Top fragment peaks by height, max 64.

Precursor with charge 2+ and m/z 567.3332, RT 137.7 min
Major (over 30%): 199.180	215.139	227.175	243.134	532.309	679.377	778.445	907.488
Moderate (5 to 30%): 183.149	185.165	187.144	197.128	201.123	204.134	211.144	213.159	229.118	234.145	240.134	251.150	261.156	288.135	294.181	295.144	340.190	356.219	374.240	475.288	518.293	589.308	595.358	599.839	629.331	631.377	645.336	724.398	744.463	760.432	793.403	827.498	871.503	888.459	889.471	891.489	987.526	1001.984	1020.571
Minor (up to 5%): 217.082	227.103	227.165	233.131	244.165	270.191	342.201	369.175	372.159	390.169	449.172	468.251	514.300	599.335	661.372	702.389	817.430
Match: ILEVFGTLGGK (prob. 0.99)
Modifications: none
Monoisotopic mass: 1132.6492 Da
Explained intensity: 69%
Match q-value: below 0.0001
From protein: Porin domain-containing protein (CT0893, Q8KE01)
Position in protein: 255-265
Organism: Chlorobaculum tepidum
Observed mass: 1132.652 Da
Order not fixed by the main ion series: G10-K11
Fragment assignments: 187.14: internal TL-CO | 197.13: internal TL-H2O | 199.18: a2 | 201.12: internal EV-CO | 204.13: y2 | 215.14: internal TL | 227.18: b2 | 229.12: internal EV | 243.13: internal LE | 261.16: y3 | 340.19: y7^2 | 342.20: internal LEV | 356.22: b3 | 374.24: y4 | 475.29: y5 | 514.30: y6-H2O | 532.31: y6 | 661.37: y7-H2O | 679.38: y7 | 778.45: y8 | 889.47: y9-H2O | 907.49: y9 | 1020.57: y10
Looks chimeric with: DGIDTPLVADIHFSAK/3 at m/z 566.96, with 589.31: y5 | 702.39: y6 | 888.46: y8 | 987.53: y9

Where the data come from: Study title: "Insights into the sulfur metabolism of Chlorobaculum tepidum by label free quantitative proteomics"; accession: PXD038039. Biological source: Chlorobaculum tepidum TLS. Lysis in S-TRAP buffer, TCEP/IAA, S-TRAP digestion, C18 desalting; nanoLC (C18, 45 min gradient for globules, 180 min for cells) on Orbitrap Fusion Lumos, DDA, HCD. Experimental condition: material: whole cell lysate; time: 20 hours post incubation. Digested with trypsin. Ions fragmented via HCD.